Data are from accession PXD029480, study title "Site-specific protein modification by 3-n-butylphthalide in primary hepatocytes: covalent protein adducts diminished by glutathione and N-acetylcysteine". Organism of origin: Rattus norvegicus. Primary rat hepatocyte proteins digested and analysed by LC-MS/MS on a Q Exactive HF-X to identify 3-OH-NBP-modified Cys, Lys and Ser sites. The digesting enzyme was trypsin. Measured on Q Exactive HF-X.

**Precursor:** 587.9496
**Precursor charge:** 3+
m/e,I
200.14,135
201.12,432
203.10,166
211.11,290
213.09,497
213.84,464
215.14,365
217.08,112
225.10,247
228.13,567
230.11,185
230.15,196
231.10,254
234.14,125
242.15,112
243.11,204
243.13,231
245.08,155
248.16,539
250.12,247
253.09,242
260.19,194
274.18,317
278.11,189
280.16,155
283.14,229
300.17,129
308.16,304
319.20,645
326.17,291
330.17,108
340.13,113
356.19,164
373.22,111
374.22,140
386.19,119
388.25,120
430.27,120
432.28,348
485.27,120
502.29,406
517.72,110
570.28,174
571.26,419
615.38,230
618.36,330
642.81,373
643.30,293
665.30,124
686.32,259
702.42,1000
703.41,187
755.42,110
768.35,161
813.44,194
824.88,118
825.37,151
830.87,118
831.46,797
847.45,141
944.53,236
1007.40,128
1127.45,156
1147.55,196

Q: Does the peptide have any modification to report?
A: No, there is none to report.

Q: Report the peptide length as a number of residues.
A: Residue count: 14.

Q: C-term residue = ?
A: K, lysine.

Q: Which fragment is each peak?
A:
a2: 200.14
b2-NH3: 211.11
b2: 228.13
y2-H2O: 230.15
y2: 248.16
y3: 319.20
y4: 432.28
y5: 618.36
y10^2+: 642.81
y11^2+: 686.32
y6: 755.42
y13^2+: 824.88
b9-NH3: 1127.45
y9: 1147.55

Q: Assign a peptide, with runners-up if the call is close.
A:
* LNYSHDYNHWLATK (confidence 99%)